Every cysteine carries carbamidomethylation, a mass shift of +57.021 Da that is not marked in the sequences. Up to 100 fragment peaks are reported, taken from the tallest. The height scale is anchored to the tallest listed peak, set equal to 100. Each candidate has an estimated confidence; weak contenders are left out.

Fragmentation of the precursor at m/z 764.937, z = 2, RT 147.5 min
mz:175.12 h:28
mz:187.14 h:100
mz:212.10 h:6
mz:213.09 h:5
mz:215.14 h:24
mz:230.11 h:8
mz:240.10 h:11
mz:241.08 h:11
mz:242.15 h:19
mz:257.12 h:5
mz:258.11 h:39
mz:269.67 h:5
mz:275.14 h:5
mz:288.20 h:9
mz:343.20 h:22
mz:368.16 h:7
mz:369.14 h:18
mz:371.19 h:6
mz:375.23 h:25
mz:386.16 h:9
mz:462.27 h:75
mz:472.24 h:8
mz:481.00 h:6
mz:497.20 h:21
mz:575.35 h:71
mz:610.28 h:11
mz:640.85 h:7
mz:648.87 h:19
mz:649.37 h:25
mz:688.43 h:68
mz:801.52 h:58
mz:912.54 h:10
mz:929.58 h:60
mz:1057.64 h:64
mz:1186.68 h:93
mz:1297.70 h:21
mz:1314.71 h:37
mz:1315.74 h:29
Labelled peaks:
175.12  y1
187.14  a2
215.14  b2
230.11  internal-QE-CO
240.10  internal-QE-H2O
242.15  internal-LQ
257.12  internal-QQ
258.11  internal-QE
288.20  y2
343.20  b3
368.16  internal-QEQ-H2O
371.19  internal-LQE
375.23  y3
386.16  internal-QEQ
462.27  y4
472.24  b4
575.35  y5
648.87  y11-H2O++
649.37  y11-H2O++ iso1
688.43  y6
801.52  y7
912.54  y8-NH3
929.58  y8
1057.64  y9
1186.68  y10
1297.70  y11-NH3
Match: TLQEQQLLLSSLR, 99%
Modifications: none; Formula: C66H117N19O22; Calculated monoisotopic mass: 1527.8621 Da; Matched intensity: 85%; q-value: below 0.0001; Species: Pseudomonas aeruginosa

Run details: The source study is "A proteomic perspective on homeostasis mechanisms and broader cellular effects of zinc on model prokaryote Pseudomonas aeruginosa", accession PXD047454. The sample analysed here came from Pseudomonas aeruginosa PAO1. Recorded for this sample: material: cells; medium: M9 minimal medium; time: 16 h (mid-log phase). Cleaved with trypsin. Measured on Q Exactive.